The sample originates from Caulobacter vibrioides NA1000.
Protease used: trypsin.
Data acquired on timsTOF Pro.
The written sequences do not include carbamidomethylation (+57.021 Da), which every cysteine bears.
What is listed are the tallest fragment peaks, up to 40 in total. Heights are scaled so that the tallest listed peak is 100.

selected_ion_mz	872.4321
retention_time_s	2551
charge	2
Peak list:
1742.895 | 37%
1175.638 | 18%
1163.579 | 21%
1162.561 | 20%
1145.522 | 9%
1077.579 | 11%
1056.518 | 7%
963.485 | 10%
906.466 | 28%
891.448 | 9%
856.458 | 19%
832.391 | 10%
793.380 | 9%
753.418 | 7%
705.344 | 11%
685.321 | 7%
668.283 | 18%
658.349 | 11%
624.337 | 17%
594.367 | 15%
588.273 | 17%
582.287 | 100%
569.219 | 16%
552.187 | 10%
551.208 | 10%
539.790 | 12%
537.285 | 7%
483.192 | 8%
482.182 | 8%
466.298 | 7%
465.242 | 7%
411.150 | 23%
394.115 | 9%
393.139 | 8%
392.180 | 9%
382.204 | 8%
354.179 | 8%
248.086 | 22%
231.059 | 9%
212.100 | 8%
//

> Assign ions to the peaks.
248.086 y2 +ND
411.150 y3 +Y
482.182 y4 +A
569.219 y5 +S
668.283 y6 +V
1162.561 y11
582.287 b6
793.380 b8 +PN
906.466 b9 +I
963.485 b10 +G
1175.638 b12 +IV
231.059 y2-NH3
393.139 y3-H2O
551.208 y5-H2O
552.187 y5-NH3
212.100 int(PN)

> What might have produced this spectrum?
#1 ALDPNAPNIGIVSAYND | very strong

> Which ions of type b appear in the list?
b6, b8, b9, b10 and b12.

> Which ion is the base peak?
m/z 582.287 is labelled b6, which refers to the first 6 residues (ALDPNA), charge 1+.

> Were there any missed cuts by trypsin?
No missed sites.